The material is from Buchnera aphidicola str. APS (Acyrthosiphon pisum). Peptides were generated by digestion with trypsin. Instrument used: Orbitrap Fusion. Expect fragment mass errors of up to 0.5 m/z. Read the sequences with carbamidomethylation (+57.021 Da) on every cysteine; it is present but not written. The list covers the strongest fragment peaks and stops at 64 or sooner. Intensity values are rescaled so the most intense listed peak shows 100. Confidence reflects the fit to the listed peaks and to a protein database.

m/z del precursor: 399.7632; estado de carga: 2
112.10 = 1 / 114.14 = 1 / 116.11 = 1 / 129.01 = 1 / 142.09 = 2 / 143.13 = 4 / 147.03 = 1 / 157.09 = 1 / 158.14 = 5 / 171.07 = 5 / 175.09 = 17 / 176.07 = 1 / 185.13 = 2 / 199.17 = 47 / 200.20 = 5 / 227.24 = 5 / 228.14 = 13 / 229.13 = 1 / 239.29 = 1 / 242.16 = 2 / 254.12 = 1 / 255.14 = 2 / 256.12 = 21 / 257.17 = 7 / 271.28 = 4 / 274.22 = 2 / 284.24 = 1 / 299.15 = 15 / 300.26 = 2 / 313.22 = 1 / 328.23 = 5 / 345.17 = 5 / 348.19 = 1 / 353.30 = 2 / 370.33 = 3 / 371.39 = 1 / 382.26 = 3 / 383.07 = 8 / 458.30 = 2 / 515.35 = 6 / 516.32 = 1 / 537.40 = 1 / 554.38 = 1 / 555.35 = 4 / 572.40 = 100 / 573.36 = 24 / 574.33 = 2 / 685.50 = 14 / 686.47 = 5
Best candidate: IIGGILGR (confidence 99%)
PTMs: none
Elemental formula: C36H67N11O9
Precursor error: -0.6 ppm
Explained intensity: 72%
Backbone bonds with an ion: 5 of 7
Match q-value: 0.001
Source protein: Bifunctional purine biosynthesis protein PurH (purH, Q8KA70)
Peak identities: 158.14 (y1-17), 175.09 (y1), 199.17 (a2), 227.24 (b2), 256.12 (a3), 328.23 (y3-17), 345.17 (y3), 515.35 (y5), 516.32 (y5 isotope), 555.35 (y6-17), 572.40 (y6), 573.36 (y6 isotope), 685.50 (y7), 686.47 (y7 isotope)